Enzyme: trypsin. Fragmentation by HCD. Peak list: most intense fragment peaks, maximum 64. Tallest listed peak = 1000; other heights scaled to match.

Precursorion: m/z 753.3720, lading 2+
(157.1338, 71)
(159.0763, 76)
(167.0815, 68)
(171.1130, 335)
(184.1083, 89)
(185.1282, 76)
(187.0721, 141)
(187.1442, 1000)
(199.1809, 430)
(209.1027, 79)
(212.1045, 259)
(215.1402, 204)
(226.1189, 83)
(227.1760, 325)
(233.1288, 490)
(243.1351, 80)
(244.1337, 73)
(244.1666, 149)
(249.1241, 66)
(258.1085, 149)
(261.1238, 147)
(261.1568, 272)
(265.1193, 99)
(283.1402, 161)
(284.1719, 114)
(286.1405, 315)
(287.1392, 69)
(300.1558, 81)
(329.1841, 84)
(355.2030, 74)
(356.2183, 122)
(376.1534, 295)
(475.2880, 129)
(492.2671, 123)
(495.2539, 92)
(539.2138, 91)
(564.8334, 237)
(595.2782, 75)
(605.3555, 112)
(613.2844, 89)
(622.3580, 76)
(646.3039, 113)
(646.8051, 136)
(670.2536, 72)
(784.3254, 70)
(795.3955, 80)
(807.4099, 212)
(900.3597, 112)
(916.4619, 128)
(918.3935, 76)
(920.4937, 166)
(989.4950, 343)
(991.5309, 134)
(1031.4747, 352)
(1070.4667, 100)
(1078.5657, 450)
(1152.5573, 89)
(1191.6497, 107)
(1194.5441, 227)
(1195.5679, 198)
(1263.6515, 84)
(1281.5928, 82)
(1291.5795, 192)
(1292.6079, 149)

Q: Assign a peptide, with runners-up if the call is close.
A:
#1 TLPYDYMFTINK	0.99

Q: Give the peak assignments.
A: 187.14 a2, 215.14 b2, 244.13 y2-NH3, 261.16 y2, 329.18 int. TIN, 376.15 int. PYD, 475.29 y4, 539.21 int. PYDY, 622.36 y5, 646.30 y10++, 646.81 y10++ isotope, 670.25 int. PYDYM, 916.46 y7, 1031.47 b8, 1194.54 y9
Probably co-isolated: VADALTNAVAHVDDM(+15.99)PNALSALSDLHAHK, 4+, precursor 753.88. Ions: 171.11 b2, 284.17 y2, 286.14 b3, 492.27 y4, 605.36 y5, 807.41 y7, 920.49 y8, 991.53 y9, 1078.57 y10, 1191.65 y11